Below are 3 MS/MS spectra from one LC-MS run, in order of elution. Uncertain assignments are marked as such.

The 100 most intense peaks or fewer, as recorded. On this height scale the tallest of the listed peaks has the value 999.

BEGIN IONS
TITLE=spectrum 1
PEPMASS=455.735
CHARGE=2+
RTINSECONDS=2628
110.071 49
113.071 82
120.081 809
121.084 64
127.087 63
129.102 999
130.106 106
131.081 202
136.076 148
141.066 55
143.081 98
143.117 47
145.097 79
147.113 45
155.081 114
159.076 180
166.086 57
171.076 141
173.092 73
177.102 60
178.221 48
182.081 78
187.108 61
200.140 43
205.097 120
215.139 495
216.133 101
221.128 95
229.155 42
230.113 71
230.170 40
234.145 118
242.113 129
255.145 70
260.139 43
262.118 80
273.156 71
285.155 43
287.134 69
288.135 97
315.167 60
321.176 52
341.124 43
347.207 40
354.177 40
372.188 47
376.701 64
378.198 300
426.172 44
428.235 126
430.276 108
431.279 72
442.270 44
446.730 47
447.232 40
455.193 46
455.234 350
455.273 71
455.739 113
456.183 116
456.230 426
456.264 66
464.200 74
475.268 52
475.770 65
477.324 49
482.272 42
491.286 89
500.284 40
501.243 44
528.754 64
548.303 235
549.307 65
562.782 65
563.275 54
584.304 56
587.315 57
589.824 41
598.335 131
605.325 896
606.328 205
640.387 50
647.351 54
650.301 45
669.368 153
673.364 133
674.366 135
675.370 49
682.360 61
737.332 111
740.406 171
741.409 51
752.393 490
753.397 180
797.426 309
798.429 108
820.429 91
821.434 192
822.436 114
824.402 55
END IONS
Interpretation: GTFGGLGSKS [secure, 99%]
What each peak is: y2 (234.145) | y3 (321.176) | y4 (378.198) | y5 (491.286) | y6 (548.303) | y7 (605.325) | y8 (752.393) | y8++ (376.701) | b2 (159.076) | y2-H2O (216.133) | y7-H2O (587.315) | b2-H2O (141.066) | b3-H2O (288.135) | a2 (131.081) | prec-H2O++ (446.730) | internal GSK-H2O (255.145) | internal FGG (262.118) | internal GSK (273.156) | internal GGLG (285.155) | imm. F (120.081) | imm. F isotope (121.084) | prec-H2O++ isotope (447.232) | y6 isotope (549.307) | y7 isotope (606.328) | y8 isotope (753.397)
Another precursor seems to contribute: AKDVKFGADARAL [z=3] - b2 (200.140) | b3 (315.167) | y4 (430.276) | y7 (673.364) | y8 (820.429)

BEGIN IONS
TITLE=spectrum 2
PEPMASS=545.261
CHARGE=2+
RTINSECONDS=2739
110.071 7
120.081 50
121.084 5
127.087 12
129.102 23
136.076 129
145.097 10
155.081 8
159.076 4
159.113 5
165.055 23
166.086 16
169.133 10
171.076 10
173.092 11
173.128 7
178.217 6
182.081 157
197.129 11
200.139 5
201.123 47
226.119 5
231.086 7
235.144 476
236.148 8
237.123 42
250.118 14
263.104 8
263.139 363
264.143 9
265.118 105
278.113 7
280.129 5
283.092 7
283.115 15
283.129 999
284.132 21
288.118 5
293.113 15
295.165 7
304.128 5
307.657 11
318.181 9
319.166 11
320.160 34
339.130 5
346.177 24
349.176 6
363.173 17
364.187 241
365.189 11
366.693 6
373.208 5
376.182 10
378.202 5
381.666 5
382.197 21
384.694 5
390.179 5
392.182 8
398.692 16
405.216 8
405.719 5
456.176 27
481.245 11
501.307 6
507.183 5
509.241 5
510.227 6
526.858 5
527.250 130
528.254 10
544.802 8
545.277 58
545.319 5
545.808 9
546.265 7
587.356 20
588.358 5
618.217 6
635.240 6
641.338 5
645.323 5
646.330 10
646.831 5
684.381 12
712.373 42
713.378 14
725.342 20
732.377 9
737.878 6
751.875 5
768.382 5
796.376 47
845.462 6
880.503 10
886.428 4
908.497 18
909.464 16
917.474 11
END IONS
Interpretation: unassigned

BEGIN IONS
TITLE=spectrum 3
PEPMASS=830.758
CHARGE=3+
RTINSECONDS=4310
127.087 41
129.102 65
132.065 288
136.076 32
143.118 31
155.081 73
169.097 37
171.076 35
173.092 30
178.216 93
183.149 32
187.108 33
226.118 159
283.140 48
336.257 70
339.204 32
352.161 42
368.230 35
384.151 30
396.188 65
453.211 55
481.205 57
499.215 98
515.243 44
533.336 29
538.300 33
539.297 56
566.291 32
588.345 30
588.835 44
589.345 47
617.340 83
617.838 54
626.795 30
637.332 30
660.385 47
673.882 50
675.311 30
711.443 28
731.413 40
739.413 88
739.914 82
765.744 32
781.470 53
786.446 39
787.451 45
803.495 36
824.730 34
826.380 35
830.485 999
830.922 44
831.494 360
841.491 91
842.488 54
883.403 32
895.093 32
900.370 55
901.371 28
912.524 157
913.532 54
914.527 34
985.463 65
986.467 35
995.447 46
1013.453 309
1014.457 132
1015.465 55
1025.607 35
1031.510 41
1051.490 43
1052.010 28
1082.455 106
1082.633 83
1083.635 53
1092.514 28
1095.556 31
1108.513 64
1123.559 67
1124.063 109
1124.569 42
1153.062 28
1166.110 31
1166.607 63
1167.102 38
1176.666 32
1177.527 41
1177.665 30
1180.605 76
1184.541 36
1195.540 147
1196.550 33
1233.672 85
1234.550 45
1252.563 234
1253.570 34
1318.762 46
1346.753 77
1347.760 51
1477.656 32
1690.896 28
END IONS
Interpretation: no confident match

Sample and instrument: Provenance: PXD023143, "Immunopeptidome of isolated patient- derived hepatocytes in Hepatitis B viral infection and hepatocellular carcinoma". The sample originates from Homo sapiens. Experimental condition: extract: HLA-I bound peptides (immunoprecipitation). Was there a digestion step? No, the peptides were measured without protease treatment. Fragmentation: HCD; instrument: Orbitrap Fusion Lumos.